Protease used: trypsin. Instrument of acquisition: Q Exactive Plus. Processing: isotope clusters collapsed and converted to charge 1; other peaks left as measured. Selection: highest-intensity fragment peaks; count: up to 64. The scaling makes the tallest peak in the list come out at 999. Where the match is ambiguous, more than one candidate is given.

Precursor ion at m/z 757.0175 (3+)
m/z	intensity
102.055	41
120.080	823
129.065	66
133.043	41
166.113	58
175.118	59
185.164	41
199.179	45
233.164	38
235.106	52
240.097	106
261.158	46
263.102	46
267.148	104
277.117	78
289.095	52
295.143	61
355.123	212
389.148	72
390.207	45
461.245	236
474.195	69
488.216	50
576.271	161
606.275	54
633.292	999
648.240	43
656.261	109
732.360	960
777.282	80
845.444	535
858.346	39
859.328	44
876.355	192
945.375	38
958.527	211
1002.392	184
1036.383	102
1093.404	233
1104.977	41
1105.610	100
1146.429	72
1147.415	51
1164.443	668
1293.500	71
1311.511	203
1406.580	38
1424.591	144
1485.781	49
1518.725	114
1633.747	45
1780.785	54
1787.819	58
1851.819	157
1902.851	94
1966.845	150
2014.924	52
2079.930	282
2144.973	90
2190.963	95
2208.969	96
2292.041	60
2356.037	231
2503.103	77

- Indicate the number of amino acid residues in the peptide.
  It has 20 residues.

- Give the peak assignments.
  y1+ +R 175.12
y3+ +QS 390.21
y4+ +A 461.25
y5+ +D 576.27
y6+ +G 633.29
y7+ +V 732.36
y8+ +I 845.44
y9+ +L 958.53
b3+ +QME 389.15
b4+ +V 488.22
b5+ +C(cam) 648.24
b6+ +E 777.28
b7+ +V 876.36
b8+ +C(cam) 1036.38
b9+ +G 1093.40
b10+ +A 1164.44
b11+ +F 1311.51
b12+ +L 1424.59
b7-H2O+ 858.35
b7-NH3+ 859.33
b10-H2O+ 1146.43
b10-NH3+ 1147.42
b11-H2O+ 1293.50
b12-H2O+ 1406.58
int(GA) 129.07
int(FL-CO) 233.16
int(FL) 261.16
int(C(cam)GA) 289.10
imm(E) 102.06
imm(F) 120.08
imm(C(cam)) 133.04

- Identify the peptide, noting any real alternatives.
  - QMEVC(cam)EVC(cam)GAFLIVGDAQSR (confidence 99%)

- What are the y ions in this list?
  y1, y3, y4, y5, y6, y7, y8 and y9.